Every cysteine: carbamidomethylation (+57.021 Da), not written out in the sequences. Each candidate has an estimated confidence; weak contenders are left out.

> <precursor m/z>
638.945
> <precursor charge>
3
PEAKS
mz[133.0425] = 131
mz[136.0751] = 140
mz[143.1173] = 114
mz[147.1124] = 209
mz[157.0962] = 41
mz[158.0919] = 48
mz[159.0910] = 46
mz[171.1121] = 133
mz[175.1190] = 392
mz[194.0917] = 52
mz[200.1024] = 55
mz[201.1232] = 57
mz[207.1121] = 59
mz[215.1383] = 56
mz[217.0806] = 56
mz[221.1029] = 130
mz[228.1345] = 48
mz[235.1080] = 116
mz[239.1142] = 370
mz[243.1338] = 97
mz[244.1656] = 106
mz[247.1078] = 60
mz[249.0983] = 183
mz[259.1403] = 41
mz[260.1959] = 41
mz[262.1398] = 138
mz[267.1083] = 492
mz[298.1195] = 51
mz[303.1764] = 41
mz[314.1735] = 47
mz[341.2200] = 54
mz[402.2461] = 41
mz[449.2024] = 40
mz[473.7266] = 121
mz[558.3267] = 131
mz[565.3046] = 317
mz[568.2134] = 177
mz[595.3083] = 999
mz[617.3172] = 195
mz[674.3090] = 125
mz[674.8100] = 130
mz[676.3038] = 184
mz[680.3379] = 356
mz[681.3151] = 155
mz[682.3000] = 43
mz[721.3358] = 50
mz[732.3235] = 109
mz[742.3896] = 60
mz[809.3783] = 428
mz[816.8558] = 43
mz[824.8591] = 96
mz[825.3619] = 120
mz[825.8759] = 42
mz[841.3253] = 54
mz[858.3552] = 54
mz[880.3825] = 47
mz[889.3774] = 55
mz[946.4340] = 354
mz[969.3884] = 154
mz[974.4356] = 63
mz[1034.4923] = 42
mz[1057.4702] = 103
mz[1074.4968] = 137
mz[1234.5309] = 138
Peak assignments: C(cam) immonium 133.0425, Y immonium 136.0751, y1-NH3 158.0919, W immonium 159.0910, y1 175.1190, int(VQ) 228.1345, a2 239.1142, b2-H2O 249.0983, b2 267.1083, y2 303.1764, y3 402.2461, y7++ 473.7266, y4 565.3046, b4 568.2134, y10++ 674.3090, y10++ M+1 674.8100, y5 680.3379, y6 809.3783, y12++ 824.8591, y12++ M+1 825.3619, y12++ M+2 825.8759, b6 841.3253, y13-H2O++ 880.3825, y13++ 889.3774, y7 946.4340, b7 969.3884, y8-NH3 1057.4702, y8 1074.4968, y9 1234.5309
First choice: HEWDLCQHEDYVQR, 0.99
Elemental formula: C82H115N25O27S; Monoisotopic mass: 1913.8115 Da; Bonds covered: 12 of 13; Precursor neutral mass: 1913.813 Da; Order not shown by the fragments: W3-D4

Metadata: Biological source: Xenopus tropicalis. Sample conditions: material: whole embryo lysate, soluble fraction; genotype: wild type; treatment: uninjected control; time: stage 11.5. Data acquired on LTQ Orbitrap Elite.